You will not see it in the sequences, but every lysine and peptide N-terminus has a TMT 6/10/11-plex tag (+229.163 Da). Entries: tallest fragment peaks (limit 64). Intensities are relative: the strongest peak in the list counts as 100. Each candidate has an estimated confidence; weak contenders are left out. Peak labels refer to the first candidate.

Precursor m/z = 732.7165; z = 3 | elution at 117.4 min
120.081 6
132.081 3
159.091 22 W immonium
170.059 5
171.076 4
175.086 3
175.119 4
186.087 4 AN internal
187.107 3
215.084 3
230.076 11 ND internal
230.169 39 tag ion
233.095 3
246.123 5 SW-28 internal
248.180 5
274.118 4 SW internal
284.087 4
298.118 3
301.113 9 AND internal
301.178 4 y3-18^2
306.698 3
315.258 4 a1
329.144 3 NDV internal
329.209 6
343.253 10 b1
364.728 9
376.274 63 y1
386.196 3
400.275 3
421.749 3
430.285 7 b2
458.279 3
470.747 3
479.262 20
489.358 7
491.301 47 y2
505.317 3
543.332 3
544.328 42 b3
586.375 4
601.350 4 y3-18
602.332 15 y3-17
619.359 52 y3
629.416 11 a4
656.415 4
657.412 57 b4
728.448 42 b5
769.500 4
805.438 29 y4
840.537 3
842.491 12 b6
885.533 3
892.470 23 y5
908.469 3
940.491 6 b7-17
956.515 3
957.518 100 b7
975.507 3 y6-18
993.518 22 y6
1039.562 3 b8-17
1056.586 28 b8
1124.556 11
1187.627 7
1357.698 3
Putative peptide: LSNLANDVM(+15.99)TSWQDK (confidence 0.99)
Modifications: oxidation on M9; Chemical formula: C89[13C]8H156N22[15N]2O31S; Calculated monoisotopic mass: 2195.1298 Da; Backbone bonds with an ion: 14 of 14; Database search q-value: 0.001; Source protein: ADP-ribosylation factor GTPase activating protein 3, isoform H (ArfGAP3, A8JNX0); Location: 536-550; Organism: Drosophila melanogaster

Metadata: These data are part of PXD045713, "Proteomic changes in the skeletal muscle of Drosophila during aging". Sample from Drosophila melanogaster. Recorded for this sample: run type: fraction series; strain: w1118; material: thorax (skeletal muscle), male; mixed conditions: age 1 week and 8 weeks; fraction: 3. Peptides were produced with trypsin as the protease. Recorded with HCD fragmentation (instrument: Orbitrap Fusion).